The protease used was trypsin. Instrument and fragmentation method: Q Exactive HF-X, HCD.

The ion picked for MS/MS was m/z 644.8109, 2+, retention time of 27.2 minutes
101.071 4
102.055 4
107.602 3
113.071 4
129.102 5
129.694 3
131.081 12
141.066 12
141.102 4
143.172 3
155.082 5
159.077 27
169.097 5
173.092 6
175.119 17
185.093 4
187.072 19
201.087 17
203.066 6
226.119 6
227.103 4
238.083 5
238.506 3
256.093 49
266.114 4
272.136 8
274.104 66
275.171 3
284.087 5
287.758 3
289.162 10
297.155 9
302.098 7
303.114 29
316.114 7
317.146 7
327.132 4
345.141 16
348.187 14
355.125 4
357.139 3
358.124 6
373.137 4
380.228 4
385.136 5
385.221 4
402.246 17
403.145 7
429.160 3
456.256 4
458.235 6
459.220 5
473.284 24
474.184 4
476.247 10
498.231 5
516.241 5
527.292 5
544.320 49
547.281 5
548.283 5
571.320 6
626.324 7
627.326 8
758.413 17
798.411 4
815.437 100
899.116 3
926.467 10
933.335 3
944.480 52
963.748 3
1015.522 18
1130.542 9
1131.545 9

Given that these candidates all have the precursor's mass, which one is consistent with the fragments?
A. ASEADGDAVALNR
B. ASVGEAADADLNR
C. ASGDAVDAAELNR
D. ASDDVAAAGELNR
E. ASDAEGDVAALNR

E - ASDAEGDVAALNR. A count of matched b and y ions gives 9 for A, 6 for B, 5 for C, 7 for D and 14 for E.

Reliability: 0.99
Peak annotations: 102.055 is imm(E), 131.081 is a2, 141.066 is b2-H2O, 159.077 is b2, 173.092 is int AE-CO, 175.119 is y1, 187.072 is int DA, 201.087 is int AE, 203.066 is int SD, 256.093 is b3-H2O, 272.136 is y2-NH3, 274.104 is b3, 284.087 is int EGD-H2O, 289.162 is y2, 302.098 is int EGD, 316.114 is int DAE, 317.146 is a4, 327.132 is b4-H2O, 345.141 is b4, 373.137 is int DAEG, 385.221 is y3-NH3, 402.246 is y3, 403.145 is int SDAE, 456.256 is y4-NH3, 473.284 is y4, 474.184 is b5, 527.292 is y5-NH3, 544.320 is y5, 758.413 is y7, 798.411 is y8-NH3, 815.437 is y8, 926.467 is y9-H2O, 944.480 is y9, 1015.522 is y10, 1130.542 is y11, 1131.545 is y11 M+1